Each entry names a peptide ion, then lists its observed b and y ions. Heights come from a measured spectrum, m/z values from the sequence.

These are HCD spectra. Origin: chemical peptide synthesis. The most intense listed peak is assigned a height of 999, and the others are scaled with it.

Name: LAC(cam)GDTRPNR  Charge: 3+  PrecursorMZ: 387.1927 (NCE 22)
[
175.1190:6 (y1+)
185.1284:128 (b2+)
322.1854:369 (y5++)
345.1591:21 (b3+)
379.6988:6 (y6++)
386.2146:13 (y3+)
408.2096:145 (y7++)
488.2249:999 (y8++)
517.2075:22 (b5+)
523.7435:791 (y9++)
]

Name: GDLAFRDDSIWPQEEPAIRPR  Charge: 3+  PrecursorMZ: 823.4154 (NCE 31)
[
175.1190:80 (y1+)
214.6400:19 (y3++)
272.1717:161 (y2+)
286.1397:80 (b3+)
355.2270:809 (y6++)
357.1768:50 (b4+)
419.7483:295 (y7++)
428.2728:35 (y3+)
484.2696:41 (y8++)
541.3569:18 (y4+)
548.2989:22 (y9++)
596.8253:999 (y10++)
612.3940:32 (y5+)
638.8015:60 (b11++)
660.3464:42 (b6+)
687.3279:26 (b12++)
689.8649:193 (y11++)
709.4468:389 (y6+)
746.4070:24 (y12++)
775.3734:54 (b7+)
789.9230:231 (y13++)
838.4894:121 (y7+)
847.4365:83 (y14++)
890.4003:208 (b8+)
904.9500:89 (y15++)
967.5320:105 (y8+)
977.4323:204 (b9+)
1056.5347:22 (y17++)
1090.5164:474 (b10+)
1095.5906:103 (y9+)
1099.0372:43 (b19++)
1147.5636:61 (b20++)
1192.6433:275 (y10+)
1276.5957:487 (b11+)
1630.7496:39 (b14+)
1759.7922:52 (b15+)
]

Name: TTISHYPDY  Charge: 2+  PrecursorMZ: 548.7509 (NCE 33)
[
182.0812:999 (y1+)
203.1026:274 (b2+)
297.1081:123 (y2+)
394.1609:238 (y3+)
540.2776:134 (b5+)
557.2242:180 (y4+)
694.2831:84 (y5+)
703.3409:148 (b6+)
781.3151:152 (y6+)
894.3992:168 (y7+)
915.4207:171 (b8+)
995.4469:72 (y8+)
]

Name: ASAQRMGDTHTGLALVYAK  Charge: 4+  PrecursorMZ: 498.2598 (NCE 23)
[
147.1128:62 (y1+)
159.0764:193 (b2+)
218.1499:23 (y2+)
381.2133:101 (y3+)
587.3350:211 (y11++)
587.6419:142 (y16+++)
593.3657:27 (y5+)
611.3210:999 (y17+++)
640.3317:978 (y18+++)
663.8146:63 (b13++)
673.3591:90 (y13++)
699.3331:125 (b14++)
755.8752:103 (b15++)
834.5084:38 (y8+)
935.5560:70 (y9+)
]

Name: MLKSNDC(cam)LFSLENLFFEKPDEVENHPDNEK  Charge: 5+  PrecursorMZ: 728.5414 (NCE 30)
[
147.1128:521 (y1+)
245.1318:492 (b2+)
345.1680:79 (b6++)
370.1721:85 (y6++)
373.2268:87 (b3+)
390.1983:285 (y3+)
425.1833:340 (b7++)
427.1936:160 (y7++)
481.7253:211 (b8++)
517.5742:99 (y13+++)
541.2491:148 (y9++)
574.3018:88 (b5+)
602.2780:999 (y5+)
605.7704:133 (y10++)
658.6340:309 (y16+++)
689.3287:286 (b6+)
711.8102:509 (y12++)
734.3430:486 (y18+++)
739.3369:144 (y6+)
775.8577:324 (y13++)
777.3572:629 (y19+++)
815.0519:418 (y20+++)
833.4024:113 (b14++)
844.0626:828 (y21+++)
849.3593:735 (b7+)
893.0854:422 (y22+++)
913.9132:702 (y15++)
962.4434:617 (b8+)
987.4474:729 (y16++)
1043.9895:172 (y17++)
1101.0109:265 (y18++)
1165.5322:134 (y19++)
1422.6132:213 (y12+)
]

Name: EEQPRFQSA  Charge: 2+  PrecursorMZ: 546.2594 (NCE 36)
[
177.0870:201 (y2+)
259.0925:59 (b2+)
305.1456:5 (y3+)
387.1510:22 (b3+)
452.2140:8 (y4+)
608.3151:66 (y5+)
640.3049:65 (b5+)
705.3679:999 (y6+)
787.3734:43 (b6+)
833.4265:242 (y7+)
915.4319:39 (b7+)
962.4690:28 (y8+)
]